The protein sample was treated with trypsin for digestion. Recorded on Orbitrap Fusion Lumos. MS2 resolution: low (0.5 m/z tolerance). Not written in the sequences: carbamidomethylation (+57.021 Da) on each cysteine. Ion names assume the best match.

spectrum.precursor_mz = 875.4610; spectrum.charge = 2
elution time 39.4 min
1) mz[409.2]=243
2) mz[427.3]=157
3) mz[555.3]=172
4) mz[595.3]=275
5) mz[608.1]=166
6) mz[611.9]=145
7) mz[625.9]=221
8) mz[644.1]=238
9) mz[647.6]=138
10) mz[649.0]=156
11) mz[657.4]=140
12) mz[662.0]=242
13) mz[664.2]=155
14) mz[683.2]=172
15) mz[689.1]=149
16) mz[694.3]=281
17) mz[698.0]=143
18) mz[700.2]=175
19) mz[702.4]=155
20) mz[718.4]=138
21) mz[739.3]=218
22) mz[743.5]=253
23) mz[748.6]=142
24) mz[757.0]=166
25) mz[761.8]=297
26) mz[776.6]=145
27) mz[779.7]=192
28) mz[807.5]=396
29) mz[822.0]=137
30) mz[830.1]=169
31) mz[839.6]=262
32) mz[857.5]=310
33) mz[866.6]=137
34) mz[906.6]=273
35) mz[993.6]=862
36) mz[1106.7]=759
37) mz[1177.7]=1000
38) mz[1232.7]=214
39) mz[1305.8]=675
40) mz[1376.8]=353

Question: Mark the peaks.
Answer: 409.2 [y3] | 595.3 [y5] | 694.3 [y6] | 807.5 [y7] | 906.6 [y8] | 993.6 [y9] | 1106.7 [y10] | 1177.7 [y11] | 1305.8 [y12] | 1376.8 [y13] | 689.1 [y13^2] | 427.3 [b6-H2O] | 555.3 [b7-H2O] | 866.6 [precursor-H2O^2]

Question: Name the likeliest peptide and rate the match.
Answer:
1. SAGGTAQALSVLVADYAR, 99%

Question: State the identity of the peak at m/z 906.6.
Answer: Peak m/z 906.6 -> y8: the last 8 residues (VLVADYAR), charge 1+.

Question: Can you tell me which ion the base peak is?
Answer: At m/z 1177.7: y11, corresponding to the last 11 residues (ALSVLVADYAR), charge 1+.

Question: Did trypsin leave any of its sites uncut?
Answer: Count: 0.